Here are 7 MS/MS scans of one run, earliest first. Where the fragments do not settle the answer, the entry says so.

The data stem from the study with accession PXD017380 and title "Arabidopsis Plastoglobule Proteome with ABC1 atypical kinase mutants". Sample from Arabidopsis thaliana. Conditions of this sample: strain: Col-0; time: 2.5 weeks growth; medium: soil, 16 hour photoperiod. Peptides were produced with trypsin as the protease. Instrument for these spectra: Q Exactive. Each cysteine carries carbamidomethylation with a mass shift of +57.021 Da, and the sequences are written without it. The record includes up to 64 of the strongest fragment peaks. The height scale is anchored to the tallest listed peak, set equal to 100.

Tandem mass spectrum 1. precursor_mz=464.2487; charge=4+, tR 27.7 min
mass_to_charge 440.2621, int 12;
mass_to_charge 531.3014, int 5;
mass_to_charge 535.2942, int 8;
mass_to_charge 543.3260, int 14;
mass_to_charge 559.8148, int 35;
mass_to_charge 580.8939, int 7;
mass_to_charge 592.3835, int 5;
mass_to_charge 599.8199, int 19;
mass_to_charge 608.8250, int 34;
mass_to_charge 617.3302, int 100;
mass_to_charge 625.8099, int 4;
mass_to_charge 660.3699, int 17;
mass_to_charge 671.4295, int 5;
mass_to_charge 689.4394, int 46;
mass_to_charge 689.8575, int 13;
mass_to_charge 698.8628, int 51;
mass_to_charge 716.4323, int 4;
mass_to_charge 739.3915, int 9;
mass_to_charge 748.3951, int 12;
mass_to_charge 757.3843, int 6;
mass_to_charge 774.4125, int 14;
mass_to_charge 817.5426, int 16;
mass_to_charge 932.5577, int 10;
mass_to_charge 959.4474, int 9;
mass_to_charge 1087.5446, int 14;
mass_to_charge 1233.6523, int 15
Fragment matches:
  592.3835 y5
  689.4394 y6 +P
  817.5426 y7 +K
  932.5577 y8 +D
  531.3014 y9(2+) +E
  559.8148 y10(2+) +G
  1233.6523 y11 +N[Deamidated]
  617.3302 y11(2+)
  698.8628 y12(2+) +Y
  748.3951 y13(2+) +V
  689.8575 y12-18(2+)
  739.3915 y13-18(2+)
Possible sequences:
1) AVSTVYN[Deamidated]GEDKPGFLKK, 99%

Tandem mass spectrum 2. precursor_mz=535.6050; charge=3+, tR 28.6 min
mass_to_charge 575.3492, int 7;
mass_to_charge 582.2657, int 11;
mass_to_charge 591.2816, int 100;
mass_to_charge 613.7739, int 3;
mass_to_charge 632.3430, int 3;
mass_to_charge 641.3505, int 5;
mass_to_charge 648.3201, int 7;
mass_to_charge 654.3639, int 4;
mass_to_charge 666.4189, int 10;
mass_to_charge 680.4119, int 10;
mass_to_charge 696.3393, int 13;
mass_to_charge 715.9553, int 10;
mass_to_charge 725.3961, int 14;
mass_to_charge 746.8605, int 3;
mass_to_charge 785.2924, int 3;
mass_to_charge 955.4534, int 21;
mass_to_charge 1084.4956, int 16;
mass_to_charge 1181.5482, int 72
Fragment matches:
  654.3639 y5
  725.3961 y6 +A
  955.4534 y8 +DD
  1084.4956 y9 +E
  1181.5482 y10 +P
  591.2816 y10(2+)
  696.3393 y12(2+) +PL
  582.2657 y10-18(2+)
  632.3430 b6-18
Possible sequences:
1) NVPLPEDDAEQLHK, 90%

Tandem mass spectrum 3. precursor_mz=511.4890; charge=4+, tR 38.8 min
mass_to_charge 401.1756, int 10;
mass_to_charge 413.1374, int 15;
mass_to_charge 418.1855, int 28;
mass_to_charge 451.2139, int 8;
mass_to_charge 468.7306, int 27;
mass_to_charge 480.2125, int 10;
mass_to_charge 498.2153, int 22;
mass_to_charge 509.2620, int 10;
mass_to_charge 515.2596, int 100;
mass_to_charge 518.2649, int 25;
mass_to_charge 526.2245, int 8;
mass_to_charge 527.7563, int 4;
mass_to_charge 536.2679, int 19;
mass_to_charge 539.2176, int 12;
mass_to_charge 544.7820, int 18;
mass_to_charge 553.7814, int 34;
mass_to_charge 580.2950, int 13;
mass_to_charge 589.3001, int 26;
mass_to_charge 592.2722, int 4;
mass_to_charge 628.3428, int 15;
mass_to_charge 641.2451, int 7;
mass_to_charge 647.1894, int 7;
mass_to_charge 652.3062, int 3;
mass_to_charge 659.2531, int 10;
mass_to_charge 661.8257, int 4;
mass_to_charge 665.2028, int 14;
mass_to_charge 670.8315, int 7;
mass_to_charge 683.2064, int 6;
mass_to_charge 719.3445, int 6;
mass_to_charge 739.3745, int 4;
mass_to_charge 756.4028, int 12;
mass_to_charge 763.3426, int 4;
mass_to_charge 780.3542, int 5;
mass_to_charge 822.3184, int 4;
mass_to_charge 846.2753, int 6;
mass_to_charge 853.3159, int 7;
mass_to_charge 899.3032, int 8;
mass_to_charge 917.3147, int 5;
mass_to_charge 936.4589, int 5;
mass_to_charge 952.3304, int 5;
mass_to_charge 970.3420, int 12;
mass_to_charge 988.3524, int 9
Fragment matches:
  515.2596 y5
  628.3428 y6 +L
  756.4028 y7 +Q
  683.2064 b6
  846.2753 b7 +Y
  917.3147 b8 +A
  988.3524 b9 +A
  401.1756 y4-17
  739.3745 y7-17
  936.4589 y18-18(2+)
  665.2028 b6-18
  899.3032 b8-18
  970.3420 b9-18
Possible sequences:
1) EEDGIDYAAVTVQLPGGER + an aluminium ion in place of three protons (+23.958 Da) (site open), 40%
2) none of these, 60%

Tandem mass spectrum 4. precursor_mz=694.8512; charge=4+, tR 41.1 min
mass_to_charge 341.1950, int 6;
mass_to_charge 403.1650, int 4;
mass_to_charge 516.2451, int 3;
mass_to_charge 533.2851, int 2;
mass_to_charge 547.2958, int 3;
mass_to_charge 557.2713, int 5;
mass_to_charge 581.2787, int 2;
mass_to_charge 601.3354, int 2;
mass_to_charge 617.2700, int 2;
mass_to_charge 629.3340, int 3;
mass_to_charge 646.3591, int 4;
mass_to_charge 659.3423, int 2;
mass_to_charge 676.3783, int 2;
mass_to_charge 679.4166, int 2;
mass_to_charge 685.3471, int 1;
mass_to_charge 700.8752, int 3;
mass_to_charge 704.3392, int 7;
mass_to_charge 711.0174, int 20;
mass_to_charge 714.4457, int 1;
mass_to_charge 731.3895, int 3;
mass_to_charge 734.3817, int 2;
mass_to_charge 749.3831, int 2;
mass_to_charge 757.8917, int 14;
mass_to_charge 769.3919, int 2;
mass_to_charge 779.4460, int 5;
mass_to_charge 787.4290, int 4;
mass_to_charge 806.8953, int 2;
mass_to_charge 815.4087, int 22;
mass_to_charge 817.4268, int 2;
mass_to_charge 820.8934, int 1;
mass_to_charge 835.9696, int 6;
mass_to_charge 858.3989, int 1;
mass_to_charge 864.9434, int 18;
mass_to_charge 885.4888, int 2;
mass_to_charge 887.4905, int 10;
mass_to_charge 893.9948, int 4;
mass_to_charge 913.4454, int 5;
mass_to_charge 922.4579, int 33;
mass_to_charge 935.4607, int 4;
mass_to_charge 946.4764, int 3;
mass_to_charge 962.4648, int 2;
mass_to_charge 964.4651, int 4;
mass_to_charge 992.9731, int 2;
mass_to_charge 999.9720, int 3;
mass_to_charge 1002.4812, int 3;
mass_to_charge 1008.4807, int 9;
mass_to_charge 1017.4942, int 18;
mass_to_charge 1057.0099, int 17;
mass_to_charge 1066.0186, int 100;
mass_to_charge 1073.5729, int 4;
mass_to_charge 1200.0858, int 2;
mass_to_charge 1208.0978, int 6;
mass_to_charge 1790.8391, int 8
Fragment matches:
  341.1950 y3 +HGK
  557.2713 y5 +SE
  704.3392 y6 +F
  817.4268 y7 +L
  700.8752 y12(2+)
  757.8917 y13(2+) +N
  815.4087 y14(2+) +D
  864.9434 y15(2+) +V
  922.4579 y16(2+) +D
  1017.4942 y17(2+) +W[Trp->Kynurenin]
  1066.0186 y18(2+) +P
  711.0174 y18(3+)
  1208.0978 y21(2+) +GNL
  646.3591 b6
  749.3831 y13-17(2+)
  806.8953 y14-17(2+)
  913.4454 y16-18(2+)
  1008.4807 y17-18(2+)
  1057.0099 y18-18(2+)
  516.2451 b5-17
  629.3340 b6-17
  403.1650 int(PW[Trp->Kynurenin]D)
Possible sequences:
1) VYVGNLPW[Trp->Kynurenin]DVDNGRLEQLFSEHGK, 90%

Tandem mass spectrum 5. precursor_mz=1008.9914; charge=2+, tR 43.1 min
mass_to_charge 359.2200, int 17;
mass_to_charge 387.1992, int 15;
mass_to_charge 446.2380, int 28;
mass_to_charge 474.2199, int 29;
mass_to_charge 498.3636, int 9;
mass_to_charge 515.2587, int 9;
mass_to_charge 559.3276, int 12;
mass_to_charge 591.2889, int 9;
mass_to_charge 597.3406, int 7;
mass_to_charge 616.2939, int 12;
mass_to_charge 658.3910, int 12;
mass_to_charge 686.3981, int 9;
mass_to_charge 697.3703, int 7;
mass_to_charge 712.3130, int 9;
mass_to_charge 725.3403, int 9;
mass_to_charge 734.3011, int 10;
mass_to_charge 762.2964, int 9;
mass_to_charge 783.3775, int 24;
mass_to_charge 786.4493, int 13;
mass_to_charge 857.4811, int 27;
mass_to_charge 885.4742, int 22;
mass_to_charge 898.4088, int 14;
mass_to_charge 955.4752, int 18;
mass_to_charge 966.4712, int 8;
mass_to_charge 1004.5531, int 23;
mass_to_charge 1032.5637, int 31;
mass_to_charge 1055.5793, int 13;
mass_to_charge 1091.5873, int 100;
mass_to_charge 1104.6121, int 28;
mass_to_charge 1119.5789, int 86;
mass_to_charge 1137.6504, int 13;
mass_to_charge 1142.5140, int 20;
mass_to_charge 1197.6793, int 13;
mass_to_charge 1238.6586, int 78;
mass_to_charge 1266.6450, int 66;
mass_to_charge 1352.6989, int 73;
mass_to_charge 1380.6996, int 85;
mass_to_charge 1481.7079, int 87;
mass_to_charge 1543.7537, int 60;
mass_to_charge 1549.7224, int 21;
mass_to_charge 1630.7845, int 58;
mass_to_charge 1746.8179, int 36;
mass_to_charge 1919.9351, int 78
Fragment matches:
  446.2380 y4
  559.3276 y5 +L
  658.3910 y6 +V
  786.4493 y7 +Q
  857.4811 y8 +A
  1004.5531 y9 +F
  1119.5789 y10 +S[Formyl]
  1266.6450 y11 +F
  1380.6996 y12 +N
  1543.7537 y13 +Y
  1630.7845 y14 +S
  474.2199 b5
  898.4088 b8 +YNF
  734.3011 b7-17
Possible sequences:
1) LGTDSYNFS[Formyl]FAQVLSPSR, 90%

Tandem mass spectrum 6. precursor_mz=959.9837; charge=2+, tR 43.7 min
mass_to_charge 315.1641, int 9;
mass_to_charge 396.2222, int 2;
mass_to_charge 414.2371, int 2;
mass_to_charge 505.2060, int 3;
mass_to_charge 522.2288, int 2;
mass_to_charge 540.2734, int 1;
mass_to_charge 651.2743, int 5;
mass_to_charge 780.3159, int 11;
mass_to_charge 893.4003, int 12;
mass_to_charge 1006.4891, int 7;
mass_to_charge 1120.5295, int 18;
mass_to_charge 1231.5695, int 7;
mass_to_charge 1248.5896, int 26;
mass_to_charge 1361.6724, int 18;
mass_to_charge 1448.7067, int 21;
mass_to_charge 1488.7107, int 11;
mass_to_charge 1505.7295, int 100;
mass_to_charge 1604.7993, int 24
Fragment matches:
  522.2288 y3 +W[Dioxidation]ER
  651.2743 y4 +E
  780.3159 y5 +E
  893.4003 y6 +I
  1006.4891 y7 +L
  1120.5295 y8 +N
  1248.5896 y9 +Q
  1361.6724 y10 +L
  1448.7067 y11 +S
  1505.7295 y12 +G
  1604.7993 y13 +V
  315.1641 b4
  414.2371 b5 +V
  505.2060 y3-17
  1231.5695 y9-17
  1488.7107 y12-17
  396.2222 b5-18
  540.2734 b7-18
Possible sequences:
1) ATAAVGSLQNLIEEW[Dioxidation]ER, 85%
2) none of these, 15%

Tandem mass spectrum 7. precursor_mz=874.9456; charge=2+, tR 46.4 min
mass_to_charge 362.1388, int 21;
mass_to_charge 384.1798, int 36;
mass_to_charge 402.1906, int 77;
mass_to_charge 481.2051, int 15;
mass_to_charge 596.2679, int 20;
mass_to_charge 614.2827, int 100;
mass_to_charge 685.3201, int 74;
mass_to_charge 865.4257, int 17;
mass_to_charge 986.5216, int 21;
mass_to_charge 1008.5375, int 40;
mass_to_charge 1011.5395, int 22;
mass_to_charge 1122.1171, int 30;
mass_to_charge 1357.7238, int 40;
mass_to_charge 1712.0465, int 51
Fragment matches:
  402.1906 y4
  614.2827 y6 +PD
  685.3201 y7 +A
  1008.5375 y10 +PIL
  596.2679 y6-18
  362.1388 b3-18
Possible sequences:
1) YSEITFPILAPDPATN, 90%